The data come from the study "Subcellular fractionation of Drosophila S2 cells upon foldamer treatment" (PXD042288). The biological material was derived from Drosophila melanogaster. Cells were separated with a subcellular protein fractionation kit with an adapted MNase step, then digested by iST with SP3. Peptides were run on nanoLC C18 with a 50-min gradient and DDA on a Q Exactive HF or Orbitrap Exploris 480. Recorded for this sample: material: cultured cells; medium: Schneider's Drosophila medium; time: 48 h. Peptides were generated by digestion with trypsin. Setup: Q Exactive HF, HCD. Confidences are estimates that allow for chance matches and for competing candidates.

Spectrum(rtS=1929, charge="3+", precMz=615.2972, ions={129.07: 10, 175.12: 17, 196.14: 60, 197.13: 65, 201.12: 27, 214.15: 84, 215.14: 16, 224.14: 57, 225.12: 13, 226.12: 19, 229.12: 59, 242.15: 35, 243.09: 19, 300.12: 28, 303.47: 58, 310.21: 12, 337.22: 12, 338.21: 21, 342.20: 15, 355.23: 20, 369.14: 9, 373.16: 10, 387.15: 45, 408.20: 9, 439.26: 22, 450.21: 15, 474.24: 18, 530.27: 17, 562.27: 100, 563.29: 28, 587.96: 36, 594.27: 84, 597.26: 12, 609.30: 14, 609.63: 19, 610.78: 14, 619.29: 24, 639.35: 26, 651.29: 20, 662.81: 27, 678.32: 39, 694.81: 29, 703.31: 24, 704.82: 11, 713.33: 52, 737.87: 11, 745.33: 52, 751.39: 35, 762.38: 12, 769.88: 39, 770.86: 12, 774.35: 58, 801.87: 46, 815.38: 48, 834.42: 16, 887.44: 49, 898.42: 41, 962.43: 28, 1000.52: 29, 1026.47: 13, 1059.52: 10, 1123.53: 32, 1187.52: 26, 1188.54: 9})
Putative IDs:
1. QLITSNPQM[+15.9949]HDLM[+15.9949]QR | 99%
Modified residues: oxidation on M9 and oxidation on M13
Molecular formula: C75H126N24O26S2
Precursor mass error: -1.0 ppm
Intensity explained: 58%
Bonds covered: 11 of 14
Taxon: Drosophila melanogaster
Order not fixed by the main ion series: Q1-L2, P7-Q8, M13-Q14
Fragment matches: [(175.12, "y1"), (450.21, "y3"), (563.29, "y4"), (678.32, "y5"), (815.38, "y6"), (408.20, "y6^2+"), (962.43, "y7"), (1187.52, "y9"), (594.27, "y9^2+"), (651.29, "y10^2+"), (694.81, "y11^2+"), (745.33, "y12^2+"), (801.87, "y13^2+"), (242.15, "b2"), (355.23, "b3"), (751.39, "y6-CH4SO"), (898.42, "y7-CH4SO"), (1123.53, "y9-CH4SO"), (562.27, "y9-CH4SO^2+"), (619.29, "y10-CH4SO^2+"), (662.81, "y11-CH4SO^2+"), (713.33, "y12-CH4SO^2+"), (769.88, "y13-CH4SO^2+"), (224.14, "b2-H2O"), (225.12, "b2-NH3"), (337.22, "b3-H2O"), (338.21, "b3-NH3"), (439.26, "b4-NH3"), (639.35, "b6-H2O"), (214.15, "a2"), (609.30, "parent-H2O^3+"), (609.63, "parent-NH3^3+")]
Another precursor seems to contribute: VEIIANDQGNR/2 at m/z 614.82, with b2 229.12, b3 342.20, y4 474.24, y6 703.31, y7 774.35, y8 887.44, y9 1000.52